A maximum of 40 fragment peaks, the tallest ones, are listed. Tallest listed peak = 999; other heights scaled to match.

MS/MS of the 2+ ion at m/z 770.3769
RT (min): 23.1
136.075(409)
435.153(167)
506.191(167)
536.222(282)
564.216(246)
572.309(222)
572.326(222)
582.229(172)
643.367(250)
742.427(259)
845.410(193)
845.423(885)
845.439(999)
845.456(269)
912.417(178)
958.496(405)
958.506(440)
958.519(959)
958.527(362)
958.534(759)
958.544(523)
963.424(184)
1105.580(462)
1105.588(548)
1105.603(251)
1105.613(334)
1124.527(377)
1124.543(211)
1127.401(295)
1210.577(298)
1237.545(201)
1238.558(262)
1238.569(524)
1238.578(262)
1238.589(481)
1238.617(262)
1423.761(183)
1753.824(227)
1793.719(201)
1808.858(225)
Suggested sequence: SDMTFICVARNPVS
P(correct): 99%
Other candidates: none found
PTMs: none; Molecular formula: C65H106N18O21S2; Bond coverage: 8 of 13; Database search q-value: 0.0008; Protein match: SLAM family member 7 (SLAMF7, Q9NQ25); Position in protein: 189-202; Taxon: Homo sapiens; Neutral mass: 1538.739 Da; Stretches of unproven order: S1-T4, P12-S14
Fragment ions:
mz,ion
572.309,y5
643.367,y6
742.427,y7
845.423,y8
958.519,y9
1105.580,y10
435.153,b4
582.229,b5
1124.527,b10
1238.569,b11
564.216,b5-H2O
1210.577,a11

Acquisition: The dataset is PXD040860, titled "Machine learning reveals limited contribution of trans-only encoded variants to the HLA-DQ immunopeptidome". The biological material was derived from Homo sapiens. Sample details: run type: fraction series; strain: IHW09061; material: HLA-homozygous B lymphoblastoid cells; medium: RPMI with 15% fetal bovine serum and sodium pyruvate; extract: HLA-DQ-bound peptides (SPVL3 antibody affinity eluate); fraction: RP-HPLC fraction 22. No protease digestion was performed before the peptides were measured. Mass spectrometer used: TripleTOF 5600.